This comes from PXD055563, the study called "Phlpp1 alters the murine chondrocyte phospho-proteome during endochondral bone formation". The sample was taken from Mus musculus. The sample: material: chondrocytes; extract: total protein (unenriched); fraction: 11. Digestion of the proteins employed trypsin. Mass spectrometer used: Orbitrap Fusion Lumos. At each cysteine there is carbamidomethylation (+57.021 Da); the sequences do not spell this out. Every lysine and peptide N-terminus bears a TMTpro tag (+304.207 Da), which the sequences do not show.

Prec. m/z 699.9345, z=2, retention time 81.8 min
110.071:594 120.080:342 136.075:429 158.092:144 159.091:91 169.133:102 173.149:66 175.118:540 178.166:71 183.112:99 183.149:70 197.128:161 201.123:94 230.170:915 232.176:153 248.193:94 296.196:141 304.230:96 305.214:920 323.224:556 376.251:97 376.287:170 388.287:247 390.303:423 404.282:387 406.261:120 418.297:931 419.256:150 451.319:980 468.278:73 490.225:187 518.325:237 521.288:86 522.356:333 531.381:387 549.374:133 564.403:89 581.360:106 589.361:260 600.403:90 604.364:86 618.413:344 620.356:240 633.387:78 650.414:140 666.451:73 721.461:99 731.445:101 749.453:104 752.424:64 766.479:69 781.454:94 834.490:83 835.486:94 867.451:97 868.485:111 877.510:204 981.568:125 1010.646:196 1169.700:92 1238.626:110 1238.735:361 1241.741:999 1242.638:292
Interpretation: LLSMQAK (prob. 99%)
Modifications: only the fixed ones
Chemical formula: C50[13C]14H113N11[15N]4O16S
Calculated monoisotopic mass: 1397.8562 Da
Precursor error: -1.2 ppm
Share of listed intensity explained: 35%
Protein: Tyrosine-protein kinase BAZ1B (Baz1b, Q9Z277)
Species: Mus musculus
Precursor neutral mass: 1397.854 Da
Order taken from the database: none
Peak assignments:
110.071 594 unknown
120.080 342 unknown
136.075 429 unknown
158.092 144 unknown
159.091 91 unknown
169.133 102 unknown
173.149 66 unknown
175.118 540 unknown
178.166 71 unknown
183.112 99 unknown
183.149 70 unknown
197.128 161 unknown
201.123 94 unknown
230.170 915 unknown
232.176 153 unknown
248.193 94 unknown
296.196 141 unknown
304.230 96 unknown
305.214 920 intact tag
323.224 556 unknown
376.251 97 unknown
376.287 170 unknown
388.287 247 unknown
390.303 423 a1
404.282 387 unknown
406.261 120 unknown
418.297 931 b1
419.256 150 unknown
451.319 980 y1
468.278 73 unknown
490.225 187 unknown
518.325 237 unknown
521.288 86 unknown
522.356 333 y2
531.381 387 b2
549.374 133 unknown
564.403 89 unknown
581.360 106 unknown
589.361 260 unknown
600.403 90 b3-H2O
604.364 86 unknown
618.413 344 b3
620.356 240 unknown
633.387 78 y3-NH3
650.414 140 y3
666.451 73 unknown
721.461 99 a4
731.445 101 b4-H2O
749.453 104 b4
752.424 64 unknown
766.479 69 unknown
781.454 94 y4
834.490 83 unknown
835.486 94 unknown
867.451 97 unknown
868.485 111 y5
877.510 204 b5
981.568 125 y6
1010.646 196 unknown
1169.700 92 unknown
1238.626 110 unknown
1238.735 361 unknown
1241.741 999 unknown
1242.638 292 unknown